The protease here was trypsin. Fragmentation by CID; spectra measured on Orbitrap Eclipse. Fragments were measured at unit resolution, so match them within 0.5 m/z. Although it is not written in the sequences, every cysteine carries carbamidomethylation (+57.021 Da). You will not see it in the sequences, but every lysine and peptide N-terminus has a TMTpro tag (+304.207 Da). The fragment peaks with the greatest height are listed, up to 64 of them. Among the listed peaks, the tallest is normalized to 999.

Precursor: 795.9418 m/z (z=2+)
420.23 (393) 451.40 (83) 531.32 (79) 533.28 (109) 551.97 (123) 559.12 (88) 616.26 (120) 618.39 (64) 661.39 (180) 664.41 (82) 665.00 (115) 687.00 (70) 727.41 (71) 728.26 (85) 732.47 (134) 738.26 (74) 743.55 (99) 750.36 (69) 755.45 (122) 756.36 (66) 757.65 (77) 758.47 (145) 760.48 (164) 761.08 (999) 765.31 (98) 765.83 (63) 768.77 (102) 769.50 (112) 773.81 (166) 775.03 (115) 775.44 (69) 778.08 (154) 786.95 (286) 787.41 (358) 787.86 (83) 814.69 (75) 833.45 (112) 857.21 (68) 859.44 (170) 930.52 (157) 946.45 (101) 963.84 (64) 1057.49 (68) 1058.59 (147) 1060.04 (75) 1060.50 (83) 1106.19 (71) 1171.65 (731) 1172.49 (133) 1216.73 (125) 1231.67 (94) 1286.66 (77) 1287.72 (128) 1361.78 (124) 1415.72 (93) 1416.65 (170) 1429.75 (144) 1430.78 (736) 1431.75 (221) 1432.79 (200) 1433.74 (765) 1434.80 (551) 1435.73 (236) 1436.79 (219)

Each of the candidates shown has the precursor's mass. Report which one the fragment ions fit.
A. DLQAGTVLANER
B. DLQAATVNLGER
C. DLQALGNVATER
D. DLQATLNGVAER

Answer: D

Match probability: 99%
Peak labels: 420.23 b1, 531.32 y5, 533.28 b2, 661.39 b3, 732.47 b4, 758.47 y7, 787.41 p-H2O++, 833.45 b5, 859.44 y8, 930.52 y9, 946.45 b6, 1058.59 y10, 1060.50 b7, 1171.65 y11, 1172.49 y11 iso1, 1216.73 b9, 1287.72 b10, 1416.65 b11